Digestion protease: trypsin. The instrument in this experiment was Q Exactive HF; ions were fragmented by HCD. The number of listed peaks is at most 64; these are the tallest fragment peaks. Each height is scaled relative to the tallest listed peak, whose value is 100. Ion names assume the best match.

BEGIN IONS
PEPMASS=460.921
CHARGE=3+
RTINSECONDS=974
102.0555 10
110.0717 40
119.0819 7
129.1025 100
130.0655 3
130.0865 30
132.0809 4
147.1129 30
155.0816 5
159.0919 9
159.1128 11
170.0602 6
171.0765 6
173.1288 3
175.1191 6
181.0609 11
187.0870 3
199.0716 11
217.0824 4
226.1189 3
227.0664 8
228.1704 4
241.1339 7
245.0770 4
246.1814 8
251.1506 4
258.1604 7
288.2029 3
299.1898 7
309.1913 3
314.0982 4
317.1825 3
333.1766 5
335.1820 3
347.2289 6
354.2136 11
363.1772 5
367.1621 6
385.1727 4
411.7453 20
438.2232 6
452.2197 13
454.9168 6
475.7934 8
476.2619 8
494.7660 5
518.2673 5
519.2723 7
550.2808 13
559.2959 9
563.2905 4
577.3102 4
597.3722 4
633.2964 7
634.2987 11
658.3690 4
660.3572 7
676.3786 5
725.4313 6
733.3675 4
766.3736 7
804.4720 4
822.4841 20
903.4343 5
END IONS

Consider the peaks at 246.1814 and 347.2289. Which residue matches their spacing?
The gap is 101.0475, which matches threonine (T), residue mass 101.0477.

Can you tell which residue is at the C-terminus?
It is lysine (K).

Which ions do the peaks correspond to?
102.0555 -> a1 | 110.0717 -> immonium H | 129.1025 -> y1-18 | 130.0865 -> y1-17 | 147.1129 -> y1 | 155.0816 -> int. PG | 217.0824 -> a2 | 226.1189 -> int. PGA | 227.0664 -> b2-18 | 228.1704 -> y2-18 | 245.0770 -> b2 | 246.1814 -> y2 | 251.1506 -> int. HL | 299.1898 -> y5^2 | 314.0982 -> b3-18 | 347.2289 -> y3 | 354.2136 -> y7-18^2 | 363.1772 -> int. PGAH | 411.7453 -> y8^2 | 452.2197 -> b9-18^2 | 454.9168 -> parent-18^3 | 475.7934 -> y9^2 | 476.2619 -> int. PGAHL | 577.3102 -> int. PGAHLT | 597.3722 -> y5 | 725.4313 -> y7 | 766.3736 -> b8-18 | 804.4720 -> y8-18 | 822.4841 -> y8 | 903.4343 -> b9-18

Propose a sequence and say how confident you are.
EDSVKPGAHLTVK
Match confidence: firm

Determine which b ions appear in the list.
b2.

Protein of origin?
Heterogeneous nuclear ribonucleoprotein A3 (HNRNPA3, P51991), residues 114 to 126.